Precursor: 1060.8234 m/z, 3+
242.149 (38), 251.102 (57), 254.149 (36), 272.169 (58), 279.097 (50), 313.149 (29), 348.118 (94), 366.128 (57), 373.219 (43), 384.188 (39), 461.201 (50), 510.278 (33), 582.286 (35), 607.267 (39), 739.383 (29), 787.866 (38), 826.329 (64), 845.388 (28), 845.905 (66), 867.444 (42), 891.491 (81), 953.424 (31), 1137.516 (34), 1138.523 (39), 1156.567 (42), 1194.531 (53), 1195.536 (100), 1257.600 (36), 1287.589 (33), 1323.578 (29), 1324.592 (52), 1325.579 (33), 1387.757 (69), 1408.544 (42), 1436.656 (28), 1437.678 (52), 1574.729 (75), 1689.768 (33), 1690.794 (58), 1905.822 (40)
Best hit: DYSLQIQNVDVTDDGPYTCSVQTQHTPR
Chance of being right: 90%
Theoretical neutral mass: 3179.4466 Da | Mass error: +0.6 ppm | Bonds covered: 13 of 27 | Observed mass: 3179.448 Da
Annotation: 242.15 int. LQ | 251.10 a2+ | 272.17 y2+ | 279.10 b2+ | 348.12 b3-H2O+ | 366.13 b3+ | 373.22 y3+ | 461.20 b4-H2O+ | 510.28 y4+ | 607.27 b5+ | 739.38 y6+ | 787.87 y14++ | 845.39 y15++ | 867.44 y7+ | 953.42 y17++ | 1138.52 y10-H2O+ | 1156.57 y10+ | 1257.60 y11+ | 1287.59 y23++ | 1574.73 y14+ | 1689.77 y15+ | 1905.82 y17+

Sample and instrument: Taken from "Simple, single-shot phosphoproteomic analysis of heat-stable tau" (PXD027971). Organisms in this study: Macaca mulatta and Rattus norvegicus. Conditions of this sample: material: dorsolateral prefrontal cortex; time: 28.6 years of age; age group: aged; extract: heat-stable fraction, total lysate (unenriched). The enzyme used for digestion was trypsin. Acquisition instrument: Q Exactive.